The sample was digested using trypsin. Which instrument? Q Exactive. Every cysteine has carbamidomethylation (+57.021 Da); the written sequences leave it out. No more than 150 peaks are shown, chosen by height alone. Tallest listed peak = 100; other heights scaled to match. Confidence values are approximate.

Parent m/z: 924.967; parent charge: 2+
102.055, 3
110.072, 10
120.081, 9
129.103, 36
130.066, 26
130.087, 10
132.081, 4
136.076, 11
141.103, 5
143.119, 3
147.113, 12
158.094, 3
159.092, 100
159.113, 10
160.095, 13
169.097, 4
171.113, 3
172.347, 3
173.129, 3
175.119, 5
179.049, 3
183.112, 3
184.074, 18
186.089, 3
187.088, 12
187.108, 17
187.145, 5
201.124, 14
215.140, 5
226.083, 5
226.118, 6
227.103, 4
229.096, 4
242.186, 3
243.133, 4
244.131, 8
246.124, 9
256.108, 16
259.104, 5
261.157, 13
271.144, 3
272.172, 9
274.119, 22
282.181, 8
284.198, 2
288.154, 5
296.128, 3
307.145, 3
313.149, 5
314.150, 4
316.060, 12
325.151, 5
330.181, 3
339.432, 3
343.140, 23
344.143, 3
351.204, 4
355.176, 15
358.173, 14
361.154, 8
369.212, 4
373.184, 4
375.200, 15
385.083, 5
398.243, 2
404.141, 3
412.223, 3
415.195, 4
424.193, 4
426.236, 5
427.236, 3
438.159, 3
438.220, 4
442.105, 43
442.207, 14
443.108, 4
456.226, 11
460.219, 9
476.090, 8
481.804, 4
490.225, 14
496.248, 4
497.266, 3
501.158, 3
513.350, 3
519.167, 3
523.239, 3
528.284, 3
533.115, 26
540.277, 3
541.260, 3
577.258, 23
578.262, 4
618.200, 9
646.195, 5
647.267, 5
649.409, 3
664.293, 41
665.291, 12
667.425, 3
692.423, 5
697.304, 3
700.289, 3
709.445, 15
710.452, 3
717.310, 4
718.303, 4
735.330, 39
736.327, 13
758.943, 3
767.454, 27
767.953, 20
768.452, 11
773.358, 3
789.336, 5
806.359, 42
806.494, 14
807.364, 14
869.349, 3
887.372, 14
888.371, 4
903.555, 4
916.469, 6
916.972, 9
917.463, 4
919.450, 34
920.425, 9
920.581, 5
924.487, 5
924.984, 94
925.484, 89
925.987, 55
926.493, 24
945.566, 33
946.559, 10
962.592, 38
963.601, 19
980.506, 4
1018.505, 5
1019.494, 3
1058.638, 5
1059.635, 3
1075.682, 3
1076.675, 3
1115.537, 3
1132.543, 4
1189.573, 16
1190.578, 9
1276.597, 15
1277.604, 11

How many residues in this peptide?
18 residues in total.

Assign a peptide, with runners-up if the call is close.
VSWSLSGNVLAASSDNNK
Confidence in the match: 90%

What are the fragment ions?
129.103 y1-H2O; 130.087 y1-NH3; 147.113 y1; 159.092 W immonium; 159.113 a2; 160.095 W immonium 13C; 169.097 b2-H2O; 173.129 int. SL-CO; 183.112 int. SL-H2O; 187.108 b2; 201.124 int. SL; 244.131 y2-NH3; 246.124 int. SW-CO; 256.108 int. SW-H2O; 259.104 int. SGN; 261.157 y2; 274.119 int. SW; 284.198 int. VLA; 288.154 int. SLS; 355.176 b3-H2O; 358.173 y3-NH3; 373.184 b3; 375.200 y3; 398.243 int. NVLA; 404.141 int. SSDN; 442.207 b4-H2O; 460.219 b4; 490.225 y4; 577.258 y5; 578.262 y5 13C; 647.267 y6-NH3; 664.293 y6; 665.291 y6 13C; 717.310 y7-H2O; 718.303 y7-NH3; 735.330 y7; 736.327 y7 13C; 789.336 y8-NH3; 806.359 y8; 807.364 y8 13C; 919.450 y9; 1018.505 y10; 1115.537 y11-NH3; 1132.543 y11; 1189.573 y12; 1190.578 y12 13C; 1276.597 y13; 1277.604 y13 13C